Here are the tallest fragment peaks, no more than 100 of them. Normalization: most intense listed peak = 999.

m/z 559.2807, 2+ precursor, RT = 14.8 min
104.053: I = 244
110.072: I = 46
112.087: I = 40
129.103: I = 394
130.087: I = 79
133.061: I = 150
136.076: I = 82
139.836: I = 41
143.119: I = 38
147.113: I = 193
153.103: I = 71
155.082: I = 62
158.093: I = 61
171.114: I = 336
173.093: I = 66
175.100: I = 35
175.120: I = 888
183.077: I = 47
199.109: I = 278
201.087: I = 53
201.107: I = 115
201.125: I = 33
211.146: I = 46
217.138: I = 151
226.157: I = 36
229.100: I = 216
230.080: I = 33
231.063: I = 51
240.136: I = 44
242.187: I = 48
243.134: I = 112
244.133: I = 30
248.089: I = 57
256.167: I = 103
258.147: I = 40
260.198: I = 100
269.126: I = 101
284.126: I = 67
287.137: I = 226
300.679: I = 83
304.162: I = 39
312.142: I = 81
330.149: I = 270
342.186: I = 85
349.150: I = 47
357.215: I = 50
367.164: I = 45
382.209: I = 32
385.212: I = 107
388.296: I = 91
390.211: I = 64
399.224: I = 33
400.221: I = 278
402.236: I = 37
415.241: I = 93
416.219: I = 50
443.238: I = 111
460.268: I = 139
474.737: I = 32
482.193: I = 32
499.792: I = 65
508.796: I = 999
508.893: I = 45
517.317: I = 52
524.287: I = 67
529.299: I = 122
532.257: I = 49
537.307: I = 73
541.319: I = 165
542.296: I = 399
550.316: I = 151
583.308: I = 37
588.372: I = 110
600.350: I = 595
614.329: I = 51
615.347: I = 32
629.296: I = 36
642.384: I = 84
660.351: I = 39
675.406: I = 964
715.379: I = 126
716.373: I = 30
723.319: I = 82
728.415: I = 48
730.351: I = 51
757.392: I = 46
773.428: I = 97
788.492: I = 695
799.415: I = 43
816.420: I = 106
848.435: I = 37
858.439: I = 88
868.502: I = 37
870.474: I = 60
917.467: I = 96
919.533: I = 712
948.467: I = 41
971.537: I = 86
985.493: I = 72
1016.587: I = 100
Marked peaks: 112.087 = R-NH3 immonium, 158.093 = y1-NH3, 173.093 = a2, 175.120 = y1, 183.077 = b2-H2O, 201.087 = b2, 284.126 = b3-H2O, 300.679 = y6^2, 390.211 = y4, 600.350 = y6, 715.379 = y7, 816.420 = y8, 917.467 = y9
Candidate peptides:
#1 EATTDPLTGGR (secure)
Modifications: none; Error: +5.1 ppm; Matched intensity: 17%; Bonds covered: 6 of 10; Protein: GAF domain/sensory box/EAL domain protein (DVU_3068, Q726N8); Position in protein: 647-657; Precursor neutral mass: 1116.547 Da
Probable co-eluting peptide: TPMISAEKIK/2 at m/z 559.32, with 147.113 = y1, 199.109 = b2, 260.198 = y2, 330.149 = b3, 388.296 = y3, 588.372 = y5, 675.406 = y6, 730.351 = b7, 788.492 = y7, 858.439 = b8, 919.533 = y8, 1016.587 = y9

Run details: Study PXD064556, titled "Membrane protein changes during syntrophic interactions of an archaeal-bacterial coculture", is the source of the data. The study's record names Nitratidesulfovibrio vulgaris str. Hildenborough and Methanococcus maripaludis S2. The sample: material: whole cells; medium: CCMA medium, anaerobic, 37 °C; time: stationary phase. Proteins were digested with trypsin. Which instrument and fragmentation? Orbitrap Exploris 480 and HCD.